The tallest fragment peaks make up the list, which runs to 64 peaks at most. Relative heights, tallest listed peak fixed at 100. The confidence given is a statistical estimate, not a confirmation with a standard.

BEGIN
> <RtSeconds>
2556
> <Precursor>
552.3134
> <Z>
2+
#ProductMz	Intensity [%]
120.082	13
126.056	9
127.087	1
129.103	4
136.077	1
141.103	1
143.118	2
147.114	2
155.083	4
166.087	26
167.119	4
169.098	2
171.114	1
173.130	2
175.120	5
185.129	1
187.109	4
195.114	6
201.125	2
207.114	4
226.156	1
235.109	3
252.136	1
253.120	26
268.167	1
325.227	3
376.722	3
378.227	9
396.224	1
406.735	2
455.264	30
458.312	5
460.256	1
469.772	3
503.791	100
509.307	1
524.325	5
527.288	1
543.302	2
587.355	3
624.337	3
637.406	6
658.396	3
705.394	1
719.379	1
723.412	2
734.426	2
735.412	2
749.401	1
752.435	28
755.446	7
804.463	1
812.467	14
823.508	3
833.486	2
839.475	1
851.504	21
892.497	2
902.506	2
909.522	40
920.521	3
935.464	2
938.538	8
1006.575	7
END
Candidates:
  KPVAGALDVSF (0.99)
Mods: none; Monoisotopic mass: 1102.6023 Da; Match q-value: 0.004; Specificity: one end was not made by the enzyme; Stretches of unproven order: K1-P2, A4-A6
Identified fragments: y1+ = 166.09, y2+ = 253.12, b2+ = 226.16, b3+ = 325.23, b6+ = 524.33, b7+ = 637.41, b8+ = 752.44, b8++ = 376.72, b9+ = 851.50, b10+ = 938.54, b10++ = 469.77, y2-H2O+ = 235.11, b8-H2O+ = 734.43, b8-NH3+ = 735.41, b9-H2O+ = 833.49, b10-H2O+ = 920.52, a9+ = 823.51, prec-H2O++ = 543.30, PVA internal = 268.17, PVAGA internal = 396.22, PVAGAL internal = 509.31, imm F = 120.08

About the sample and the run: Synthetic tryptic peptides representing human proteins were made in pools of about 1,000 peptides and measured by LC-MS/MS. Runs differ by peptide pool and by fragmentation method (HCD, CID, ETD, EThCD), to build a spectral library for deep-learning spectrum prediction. Sample details: run type: standard; material: synthetic tryptic peptide pool. How were the spectra acquired? On Orbitrap Fusion ETD, using HCD. Source: synthetic peptides.